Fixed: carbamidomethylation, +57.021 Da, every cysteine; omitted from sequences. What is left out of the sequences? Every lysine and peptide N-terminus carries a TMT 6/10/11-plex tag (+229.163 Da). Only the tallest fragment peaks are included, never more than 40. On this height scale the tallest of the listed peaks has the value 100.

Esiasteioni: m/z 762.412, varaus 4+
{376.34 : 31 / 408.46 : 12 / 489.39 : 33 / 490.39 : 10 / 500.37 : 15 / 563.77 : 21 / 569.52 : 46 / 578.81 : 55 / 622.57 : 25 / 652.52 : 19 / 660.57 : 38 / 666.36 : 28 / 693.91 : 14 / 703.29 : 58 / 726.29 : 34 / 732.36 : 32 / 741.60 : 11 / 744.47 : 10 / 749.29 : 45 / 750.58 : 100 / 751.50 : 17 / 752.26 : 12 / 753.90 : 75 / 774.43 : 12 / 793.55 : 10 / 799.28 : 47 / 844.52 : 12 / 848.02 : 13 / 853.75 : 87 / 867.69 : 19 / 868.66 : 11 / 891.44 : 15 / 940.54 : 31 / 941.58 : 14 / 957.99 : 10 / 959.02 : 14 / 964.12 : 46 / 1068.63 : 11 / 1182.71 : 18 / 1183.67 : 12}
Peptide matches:
1. VEKPSPSTTNPHMNQSSNYLK	0.99
Formula: C124[13C]12H219N32[15N]3O41S
Cleavages seen: 12 of 20
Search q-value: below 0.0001
Source protein: Ligand-dependent nuclear receptor-interacting factor 1 (LRIF1, Q5T3J3)
Location: 447-467
Taxon: Homo sapiens
Neutral mass: 3045.619 Da
Assigned peaks: y1 376.34; b3++ 408.46; y2 489.39; y2 isotope 490.39; b5++ 500.37; b12+++ 578.81; y3 652.52; b14+++ 660.57; b15+++ 703.29; y10++ 726.29; b16+++ 732.36; b10-H2O++ 741.60; b10++ 750.58; y11++ 774.43; b11++ or b18+++ 799.28; b19+++ or y5 853.75; b12++ 867.69; b20+++ 891.44; y6 940.54; y6 isotope 941.58; y7 1068.63; y8 1182.71

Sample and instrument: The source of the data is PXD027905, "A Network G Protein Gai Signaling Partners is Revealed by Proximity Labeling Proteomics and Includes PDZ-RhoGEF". The sample is from Homo sapiens. For digestion, trypsin was used. Fragmentation was carried out by CID, with Orbitrap Fusion as the instrument. Low-resolution MS/MS; allow 0.5 m/z on fragment masses.